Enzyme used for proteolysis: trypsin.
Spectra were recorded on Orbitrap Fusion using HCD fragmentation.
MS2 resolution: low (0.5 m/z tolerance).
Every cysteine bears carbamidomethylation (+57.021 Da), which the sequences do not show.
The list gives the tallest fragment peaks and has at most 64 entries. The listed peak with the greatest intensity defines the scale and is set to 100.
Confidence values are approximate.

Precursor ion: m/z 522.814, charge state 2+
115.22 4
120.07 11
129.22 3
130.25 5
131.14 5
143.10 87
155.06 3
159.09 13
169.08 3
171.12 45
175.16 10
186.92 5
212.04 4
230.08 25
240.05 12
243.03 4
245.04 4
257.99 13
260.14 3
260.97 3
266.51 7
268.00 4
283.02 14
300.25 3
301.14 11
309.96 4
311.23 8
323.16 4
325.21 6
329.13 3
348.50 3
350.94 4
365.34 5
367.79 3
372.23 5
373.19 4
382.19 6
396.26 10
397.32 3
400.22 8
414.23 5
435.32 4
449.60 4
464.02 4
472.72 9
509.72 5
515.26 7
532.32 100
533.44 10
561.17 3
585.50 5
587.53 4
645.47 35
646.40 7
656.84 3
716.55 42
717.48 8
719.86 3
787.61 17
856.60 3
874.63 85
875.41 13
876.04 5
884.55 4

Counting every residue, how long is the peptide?
Residues: 10.

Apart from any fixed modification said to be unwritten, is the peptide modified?
No.

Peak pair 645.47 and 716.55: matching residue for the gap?
The interval measures 71.08 and matches alanine (A), residue mass 71.04.

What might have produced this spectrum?
AVSAALPFIR
Posterior probability: 99%

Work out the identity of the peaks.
[(175.16, "y1"), (435.32, "y3"), (532.32, "y4"), (645.47, "y5"), (716.55, "y6"), (787.61, "y7"), (874.63, "y8"), (171.12, "b2"), (329.13, "b4"), (400.22, "b5"), (856.60, "y8-H2O"), (240.05, "b3-H2O"), (311.23, "b4-H2O"), (382.19, "b5-H2O"), (143.10, "a2"), (230.08, "a3"), (301.14, "a4"), (372.23, "a5"), (120.07, "Imm-F"), (533.44, "y4 M+1"), (646.40, "y5 M+1"), (717.48, "y6 M+1")]

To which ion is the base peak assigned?
The m/z 532.32 peak is y4, meaning the last 4 residues (PFIR), charge 1+.

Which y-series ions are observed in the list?
y1, y3, y4, y5, y6, y7 and y8.